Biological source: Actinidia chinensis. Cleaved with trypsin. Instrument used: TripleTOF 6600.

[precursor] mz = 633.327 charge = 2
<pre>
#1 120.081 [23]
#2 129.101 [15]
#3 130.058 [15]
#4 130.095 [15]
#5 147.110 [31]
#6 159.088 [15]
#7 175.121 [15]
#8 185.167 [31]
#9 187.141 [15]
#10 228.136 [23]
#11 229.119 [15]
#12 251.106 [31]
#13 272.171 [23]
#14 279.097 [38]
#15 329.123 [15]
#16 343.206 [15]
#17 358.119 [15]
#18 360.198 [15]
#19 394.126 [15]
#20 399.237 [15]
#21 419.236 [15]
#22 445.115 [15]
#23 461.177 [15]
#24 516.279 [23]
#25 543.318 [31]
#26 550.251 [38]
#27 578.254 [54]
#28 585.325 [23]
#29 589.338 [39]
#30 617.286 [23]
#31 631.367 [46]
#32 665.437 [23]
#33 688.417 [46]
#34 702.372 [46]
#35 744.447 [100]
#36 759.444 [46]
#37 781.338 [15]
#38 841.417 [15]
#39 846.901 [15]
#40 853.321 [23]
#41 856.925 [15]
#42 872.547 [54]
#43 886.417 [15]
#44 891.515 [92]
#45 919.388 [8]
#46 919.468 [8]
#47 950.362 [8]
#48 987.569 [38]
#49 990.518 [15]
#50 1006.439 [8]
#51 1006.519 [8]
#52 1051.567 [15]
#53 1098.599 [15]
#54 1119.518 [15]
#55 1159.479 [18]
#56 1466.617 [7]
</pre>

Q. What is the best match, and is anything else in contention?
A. DYDLAVGIFPR
Confidence in the match: 99%
Lower-ranked matches: -

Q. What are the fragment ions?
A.
m/z 120.081: Imm-F
m/z 175.121: y1
m/z 228.136: internal-AVG
m/z 251.106: a2
m/z 272.171: y2
m/z 279.097: b2
m/z 394.126: b3
m/z 419.236: y3
m/z 550.251: a5
m/z 578.254: b5
m/z 589.338: y5
m/z 688.417: y6
m/z 759.444: y7
m/z 872.547: y8
m/z 987.569: y9

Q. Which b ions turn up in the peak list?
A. b2, b3 and b5.

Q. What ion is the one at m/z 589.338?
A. Peak m/z 589.338 -> y5: the last 5 residues (GIFPR), charge 1+.